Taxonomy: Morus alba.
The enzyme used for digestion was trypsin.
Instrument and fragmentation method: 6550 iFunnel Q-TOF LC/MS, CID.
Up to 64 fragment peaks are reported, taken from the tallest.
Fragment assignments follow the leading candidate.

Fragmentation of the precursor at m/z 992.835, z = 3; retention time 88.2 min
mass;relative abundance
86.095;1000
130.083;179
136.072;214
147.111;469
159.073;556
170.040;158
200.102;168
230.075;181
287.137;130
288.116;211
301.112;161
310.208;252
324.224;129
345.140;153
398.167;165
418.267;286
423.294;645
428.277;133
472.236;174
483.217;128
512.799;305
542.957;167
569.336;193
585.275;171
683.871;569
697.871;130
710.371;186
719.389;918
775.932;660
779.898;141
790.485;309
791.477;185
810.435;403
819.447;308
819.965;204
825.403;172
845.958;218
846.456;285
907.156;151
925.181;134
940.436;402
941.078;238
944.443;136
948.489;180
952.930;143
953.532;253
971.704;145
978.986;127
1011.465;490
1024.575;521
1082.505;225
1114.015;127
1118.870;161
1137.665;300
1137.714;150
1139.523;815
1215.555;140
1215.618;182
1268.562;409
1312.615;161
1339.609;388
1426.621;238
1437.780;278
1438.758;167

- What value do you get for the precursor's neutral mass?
  The expression (m/z − 1.00728) × 3 evaluates to 2975.483 Da.

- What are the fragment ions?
  147.111 -> y1 +K | 418.267 -> y4 +TGL | 710.371 -> y6 +YE | 825.403 -> y7 +D | 940.436 -> y8 +D | 1011.465 -> y9 +A | 1082.505 -> y10 +A | 1139.523 -> y11 +G | 1268.562 -> y12 +E | 1339.609 -> y13 +A | 1426.621 -> y14 +S | 310.208 -> b3 +VPI | 423.294 -> b4 +L | 790.485 -> b8 | 953.532 -> b9 +Y | 1024.575 -> b10 +A | 1137.665 -> b11 +I | 1437.780 -> b14 +NDA | 200.102 -> GAA internal | 301.112 -> NDA internal | 345.140 -> SAEG internal | 86.095 -> L/I immonium

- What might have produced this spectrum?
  {"VPILPGNVYAINDALSAEGAADDYETGLK": "98%"}

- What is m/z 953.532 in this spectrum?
  The signal at m/z 953.532 corresponds to b9, namely the first 9 residues (VPILPGNVY), charge 1+.

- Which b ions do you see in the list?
  b3, b4, b8, b9, b10, b11 and b14.